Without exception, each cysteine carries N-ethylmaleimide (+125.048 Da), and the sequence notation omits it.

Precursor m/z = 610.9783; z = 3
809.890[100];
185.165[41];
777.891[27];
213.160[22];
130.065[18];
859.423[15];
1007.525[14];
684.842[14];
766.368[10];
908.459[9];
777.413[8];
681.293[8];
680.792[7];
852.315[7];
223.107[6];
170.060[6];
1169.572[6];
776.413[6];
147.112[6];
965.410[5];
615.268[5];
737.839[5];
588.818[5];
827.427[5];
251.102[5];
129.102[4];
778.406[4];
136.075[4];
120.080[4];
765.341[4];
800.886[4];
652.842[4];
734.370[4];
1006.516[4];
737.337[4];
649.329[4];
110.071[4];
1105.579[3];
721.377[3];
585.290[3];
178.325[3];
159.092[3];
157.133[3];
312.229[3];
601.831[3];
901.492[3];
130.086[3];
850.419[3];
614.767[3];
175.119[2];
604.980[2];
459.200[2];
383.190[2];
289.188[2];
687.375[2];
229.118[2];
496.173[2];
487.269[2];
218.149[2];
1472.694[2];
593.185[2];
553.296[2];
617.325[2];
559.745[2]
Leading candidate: IVSYAQGFMLM[+15.9949]REAAK (70%); alternatively IVSYAQGFM[+15.9949]LMREAAK (25%)
Precursor neutral mass: 1829.913 Da
What each peak is, assuming the first: 147.112 [y1 +K] | 218.149 [y2 +A] | 289.188 [y3 +A] | 721.377 [y6 +M[+15.9949]RE] | 1169.572 [y10] | 585.290 [y10²⁺] | 649.329 [y11²⁺ +Q] | 684.842 [y12²⁺ +A] | 766.368 [y13²⁺ +Y] | 809.890 [y14²⁺ +S] | 859.423 [y15²⁺ +V] | 213.160 [b2 +IV] | 129.102 [y1-H2O] | 130.086 [y1-NH3] | 901.492 [y8-CH4SO] | 1105.579 [y10-CH4SO] | 553.296 [y10-CH4SO²⁺] | 617.325 [y11-CH4SO²⁺] | 652.842 [y12-CH4SO²⁺] | 734.370 [y13-CH4SO²⁺] | 777.891 [y14-CH4SO²⁺] | 800.886 [y14-H2O²⁺] | 827.427 [y15-CH4SO²⁺] | 850.419 [y15-H2O²⁺] | 185.165 [a2] | 604.980 [precursor-H2O³⁺] | 223.107 [int SY-CO] | 251.102 [int SY] | 120.080 [immonium F] | 136.075 [immonium Y]

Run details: The study's record names Yarrowia lipolytica and Rhodotorula toruloides. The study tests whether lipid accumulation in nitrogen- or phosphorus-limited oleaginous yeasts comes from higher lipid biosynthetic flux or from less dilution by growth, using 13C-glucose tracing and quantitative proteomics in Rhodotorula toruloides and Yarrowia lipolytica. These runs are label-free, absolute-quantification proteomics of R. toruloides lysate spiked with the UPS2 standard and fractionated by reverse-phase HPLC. Experimental condition: strain: IFO0880; material: cells; method: label-free data-dependent acquisition, Orbitrap Fusion Lumos. The peptides come from proteins digested with trypsin. Note that fragmentation was by HCD.